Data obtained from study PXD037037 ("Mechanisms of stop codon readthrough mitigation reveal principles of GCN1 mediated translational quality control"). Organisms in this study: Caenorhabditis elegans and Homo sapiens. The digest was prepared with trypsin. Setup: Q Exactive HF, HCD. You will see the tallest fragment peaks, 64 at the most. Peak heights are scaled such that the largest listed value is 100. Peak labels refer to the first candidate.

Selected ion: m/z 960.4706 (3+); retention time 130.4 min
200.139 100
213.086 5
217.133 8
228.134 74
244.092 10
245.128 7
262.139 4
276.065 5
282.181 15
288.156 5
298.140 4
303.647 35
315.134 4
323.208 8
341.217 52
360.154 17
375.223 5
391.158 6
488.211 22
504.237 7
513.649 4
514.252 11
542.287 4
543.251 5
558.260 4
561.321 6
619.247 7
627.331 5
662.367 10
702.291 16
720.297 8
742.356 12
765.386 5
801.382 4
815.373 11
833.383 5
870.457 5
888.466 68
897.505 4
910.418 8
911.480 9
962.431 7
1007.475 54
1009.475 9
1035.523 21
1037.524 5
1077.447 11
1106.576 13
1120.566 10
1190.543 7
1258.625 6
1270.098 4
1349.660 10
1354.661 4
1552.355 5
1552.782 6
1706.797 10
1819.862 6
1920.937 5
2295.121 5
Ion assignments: {"262.139": "y2 +DK", "375.223": "y3 +L", "561.321": "y4 +K(cm)", "662.367": "y5 +T", "888.466": "y7 +PE", "1035.523": "y8 +F", "1106.576": "y9 +A", "1349.660": "y11 +NE", "1706.797": "y14 +EDL", "1920.937": "y16 +TI", "1270.098": "y21++", "228.134": "b2 +NL", "341.217": "b3 +I", "870.457": "y7-H2O", "323.208": "b3-H2O", "200.139": "a2", "217.133": "internal PF-CO", "244.092": "internal DQ", "245.128": "internal PF", "288.156": "internal TK(cm)", "360.154": "internal PFD", "391.158": "internal FDQ", "488.211": "internal PFDQ", "514.252": "internal PETK(cm)", "627.331": "internal PETK(cm)L", "720.297": "internal PFDQMT", "742.356": "internal PETK(cm)LD"}
Top hit: NLIPFDQMTIEDLNEAFPETK(cm)LDK
Confidence: more likely than not
Precursor neutral mass: 2878.390 Da